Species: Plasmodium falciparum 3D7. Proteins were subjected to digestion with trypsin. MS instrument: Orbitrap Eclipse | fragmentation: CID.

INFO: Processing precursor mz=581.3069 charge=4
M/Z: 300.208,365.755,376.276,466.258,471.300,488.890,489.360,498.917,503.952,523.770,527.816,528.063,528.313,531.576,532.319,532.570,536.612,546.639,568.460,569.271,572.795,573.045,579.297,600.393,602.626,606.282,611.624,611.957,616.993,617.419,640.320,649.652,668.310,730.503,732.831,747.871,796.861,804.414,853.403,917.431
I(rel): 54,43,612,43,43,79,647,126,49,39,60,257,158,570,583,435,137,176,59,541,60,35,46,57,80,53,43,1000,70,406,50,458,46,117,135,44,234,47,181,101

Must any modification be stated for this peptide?
Reportable modification: yes; a TMT 6/10/11-plex tag on the N-terminus, a TMT 6/10/11-plex tag on K3, phosphorylation on S4, phosphorylation on S5 and a TMT 6/10/11-plex tag on K12.

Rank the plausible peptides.
[+229.1629]-REK[+229.1629]S[+79.9663]S[+79.9663]EEQLQIK[+229.1629]
Estimated confidence: 0.99

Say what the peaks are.
y4^2 365.755, y1 376.276, b4-H3PO4^2 471.300, b7^3 488.890, y2 489.360, b8^3 531.576, b9^3 569.271, y3-NH3 600.393, b10^3 611.957, y3 617.419, b11^3 649.652, b6^2 668.310, y4 730.503, b7^2 732.831, b8-H3PO4^2 747.871, b8^2 796.861, b9-H3PO4^2 804.414, b9^2 853.403, b10^2 917.431

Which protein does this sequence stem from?
Uncharacterized protein (PF3D7_1228400, Q8I5D4), residues 174 to 185.

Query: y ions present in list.
y1, y2, y3 and y4.